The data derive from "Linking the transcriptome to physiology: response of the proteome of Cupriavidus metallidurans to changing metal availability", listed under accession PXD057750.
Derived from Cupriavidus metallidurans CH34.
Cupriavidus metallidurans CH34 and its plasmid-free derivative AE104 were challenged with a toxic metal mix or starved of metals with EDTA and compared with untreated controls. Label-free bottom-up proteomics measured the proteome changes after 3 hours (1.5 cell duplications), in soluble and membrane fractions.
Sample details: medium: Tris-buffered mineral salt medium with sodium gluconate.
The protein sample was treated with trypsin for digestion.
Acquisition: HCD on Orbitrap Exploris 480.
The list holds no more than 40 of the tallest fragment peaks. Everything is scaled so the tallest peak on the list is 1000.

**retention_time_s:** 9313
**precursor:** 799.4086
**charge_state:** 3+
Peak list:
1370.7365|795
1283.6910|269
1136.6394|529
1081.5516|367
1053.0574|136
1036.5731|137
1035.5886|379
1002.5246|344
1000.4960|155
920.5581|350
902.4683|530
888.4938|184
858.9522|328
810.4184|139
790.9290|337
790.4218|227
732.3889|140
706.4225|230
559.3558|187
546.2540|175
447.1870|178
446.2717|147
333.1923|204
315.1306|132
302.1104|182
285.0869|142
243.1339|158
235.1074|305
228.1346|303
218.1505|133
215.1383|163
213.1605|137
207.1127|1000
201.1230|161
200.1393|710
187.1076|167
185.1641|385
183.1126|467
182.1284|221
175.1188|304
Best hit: SFGTSISPWVVTMDALEPFRR
Confidence: 90%
Theoretical neutral mass: 2395.1995 Da
Matched intensity: 33%
Bond coverage: 8 of 20
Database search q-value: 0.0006
Source protein: fumarylacetoacetase (fahA, Q1LF36)
Location: 258-278
Protein's organism: Cupriavidus metallidurans
Residues the ladder does not order: S1-F2, S5-I6, W9-D14, A15-R20
Peaks accounted for:
- 175.1188: y1
- 888.4938: y7
- 810.4184: y13++
- 858.9522: y14++
- 902.4683: y15++
- 1002.5246: y17++
- 1053.0574: y18++
- 1081.5516: y19++
- 235.1074: b2
- 207.1127: a2
- 447.1870: internal VTMD
Further peaks fit a co-eluting peptide: QVSFTDTIFIIGTR (2+, m/z 799.43): b2 228.1346, y4 446.2717, y5 559.3558, y6 706.4225, y8 920.5581, y9 1035.5886, y11 1283.6910, y12 1370.7365